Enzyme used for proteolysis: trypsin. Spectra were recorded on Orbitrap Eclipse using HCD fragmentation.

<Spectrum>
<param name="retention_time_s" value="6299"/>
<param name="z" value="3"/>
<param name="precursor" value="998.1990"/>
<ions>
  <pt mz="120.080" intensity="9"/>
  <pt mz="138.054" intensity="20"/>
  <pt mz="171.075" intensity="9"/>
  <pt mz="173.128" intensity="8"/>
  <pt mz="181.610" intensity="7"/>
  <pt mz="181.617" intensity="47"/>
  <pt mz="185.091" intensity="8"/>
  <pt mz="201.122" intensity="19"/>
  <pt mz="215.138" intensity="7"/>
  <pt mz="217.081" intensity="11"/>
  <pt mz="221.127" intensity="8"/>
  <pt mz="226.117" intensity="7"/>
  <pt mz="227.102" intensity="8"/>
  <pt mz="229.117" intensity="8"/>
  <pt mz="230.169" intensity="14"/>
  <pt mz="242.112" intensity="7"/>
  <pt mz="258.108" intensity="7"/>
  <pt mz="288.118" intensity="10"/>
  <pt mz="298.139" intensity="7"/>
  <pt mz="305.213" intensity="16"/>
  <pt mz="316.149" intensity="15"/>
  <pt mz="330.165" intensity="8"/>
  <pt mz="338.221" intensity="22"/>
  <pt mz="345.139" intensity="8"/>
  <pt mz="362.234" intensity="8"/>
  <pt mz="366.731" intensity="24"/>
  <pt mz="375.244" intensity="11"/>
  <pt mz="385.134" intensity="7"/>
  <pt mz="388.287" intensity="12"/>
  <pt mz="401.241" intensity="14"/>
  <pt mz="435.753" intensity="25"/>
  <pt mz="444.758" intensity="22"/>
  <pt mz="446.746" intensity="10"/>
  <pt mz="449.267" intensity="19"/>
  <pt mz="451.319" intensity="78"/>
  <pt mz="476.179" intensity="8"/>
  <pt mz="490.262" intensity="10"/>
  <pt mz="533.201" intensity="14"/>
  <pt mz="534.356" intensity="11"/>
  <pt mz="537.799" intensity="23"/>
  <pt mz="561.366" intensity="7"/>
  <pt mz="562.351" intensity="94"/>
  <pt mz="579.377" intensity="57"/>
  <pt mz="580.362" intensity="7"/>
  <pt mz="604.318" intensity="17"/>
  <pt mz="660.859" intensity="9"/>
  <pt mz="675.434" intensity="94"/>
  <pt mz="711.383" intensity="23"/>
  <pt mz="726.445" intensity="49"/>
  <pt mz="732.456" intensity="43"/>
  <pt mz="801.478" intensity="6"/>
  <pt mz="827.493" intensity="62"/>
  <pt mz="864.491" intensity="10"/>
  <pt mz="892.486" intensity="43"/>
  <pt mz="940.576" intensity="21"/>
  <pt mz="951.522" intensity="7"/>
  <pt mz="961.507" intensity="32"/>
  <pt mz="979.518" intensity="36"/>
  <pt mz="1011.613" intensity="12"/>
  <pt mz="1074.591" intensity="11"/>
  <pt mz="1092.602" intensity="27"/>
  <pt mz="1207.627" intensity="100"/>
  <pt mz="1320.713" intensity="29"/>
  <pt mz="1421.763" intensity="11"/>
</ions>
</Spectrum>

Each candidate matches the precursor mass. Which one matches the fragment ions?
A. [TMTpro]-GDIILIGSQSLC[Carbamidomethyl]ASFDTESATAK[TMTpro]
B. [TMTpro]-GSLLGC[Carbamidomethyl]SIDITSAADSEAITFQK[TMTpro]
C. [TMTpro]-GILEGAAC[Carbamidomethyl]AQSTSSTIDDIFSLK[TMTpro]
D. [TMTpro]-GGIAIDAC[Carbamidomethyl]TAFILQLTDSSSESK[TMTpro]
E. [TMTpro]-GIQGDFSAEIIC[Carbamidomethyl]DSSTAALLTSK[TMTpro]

B fits best. Ion types: b and y; matched: 2 for A, 17 for B, 2 for C, 2 for D and 3 for E.

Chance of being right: 0.99
Fragment ions:
b9 1207.627
b3 562.351
b4 675.434
y1 451.319
y4 827.493
y2 579.377
y3 726.445
b6 892.486
b5 732.456
b7 979.518
b7-H2O 961.507
b10 1320.713
b8 1092.602
y5 940.576
b2 449.267
int(SL) 201.122
tag ion 305.213
int(SID) 316.149
y6 1011.613
int(SE) 217.081
b8-H2O 1074.591
a3 534.356
b11 1421.763
a6 864.491
int(SEA) 288.118
int(ITFQ) 490.262
immonium F 120.080
int(SL-CO) 173.128
int(ID) 229.117
int(SAAD) 345.139
b1 362.234
int(DIT) 330.165
int(C[Carbamidomethyl]SID) 476.179
int(AAD) 258.108
y2-H2O 561.366
int(SID-H2O) 298.139
int(IT) 215.138
a7 951.522